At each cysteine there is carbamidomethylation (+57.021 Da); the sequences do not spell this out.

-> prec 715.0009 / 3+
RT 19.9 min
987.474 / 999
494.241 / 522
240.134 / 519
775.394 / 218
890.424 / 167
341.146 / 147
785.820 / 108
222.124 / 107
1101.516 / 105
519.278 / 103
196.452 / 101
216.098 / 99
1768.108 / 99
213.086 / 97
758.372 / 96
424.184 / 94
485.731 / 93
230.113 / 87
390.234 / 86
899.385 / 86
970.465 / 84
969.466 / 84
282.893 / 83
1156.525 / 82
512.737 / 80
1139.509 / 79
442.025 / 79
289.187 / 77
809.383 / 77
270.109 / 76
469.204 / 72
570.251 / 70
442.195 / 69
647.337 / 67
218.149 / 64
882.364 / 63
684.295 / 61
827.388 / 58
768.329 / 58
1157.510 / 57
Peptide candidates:
1) EKPGDATQNTNPDQQETAAK (near certain)
PTMs: none; Error: -0.8 ppm; Matched intensity: 80%; Bonds covered: 10 of 19; Source protein: 17S U2 SnRNP complex component HTATSF1 (TCERG1, A0A671VSM7); Species: Sparus aurata; Residues whose order the peaks leave open: E1-Q8, N9-T10, A19-K20
Ions assigned:
987.474 / 999 y9
494.241 / 522 y9 2+
240.134 / 519 b2-H2O
775.394 / 218 y7
890.424 / 167 y8
341.146 / 147 internal PDQ
785.820 / 108 none
222.124 / 107 none
1101.516 / 105 y10
519.278 / 103 y5
196.452 / 101 none
216.098 / 99 internal NT
1768.108 / 99 none
213.086 / 97 internal PD
758.372 / 96 y7-NH3
424.184 / 94 none
485.731 / 93 y9-NH3 2+
230.113 / 87 internal TQ
390.234 / 86 y4
899.385 / 86 none
970.465 / 84 y9-H2O iso1
969.466 / 84 y9-H2O
282.893 / 83 none
1156.525 / 82 b11
512.737 / 80 b10-H2O 2+
1139.509 / 79 none
442.025 / 79 none
289.187 / 77 y3
809.383 / 77 b8-H2O
270.109 / 76 internal PGD
469.204 / 72 internal PDQQ
570.251 / 70 b11-NH3 2+
442.195 / 69 internal PGDAT
647.337 / 67 y6
218.149 / 64 y2
882.364 / 63 none
684.295 / 61 none
827.388 / 58 b8
768.329 / 58 none
1157.510 / 57 none

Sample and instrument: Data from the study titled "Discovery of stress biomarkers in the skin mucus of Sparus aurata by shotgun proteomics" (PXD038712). Species sampled: Sparus aurata. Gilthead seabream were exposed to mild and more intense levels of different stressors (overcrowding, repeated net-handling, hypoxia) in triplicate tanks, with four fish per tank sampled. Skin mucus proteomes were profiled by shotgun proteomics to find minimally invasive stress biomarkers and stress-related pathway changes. The sample was digested using trypsin. Mass spectrometer: Q Exactive.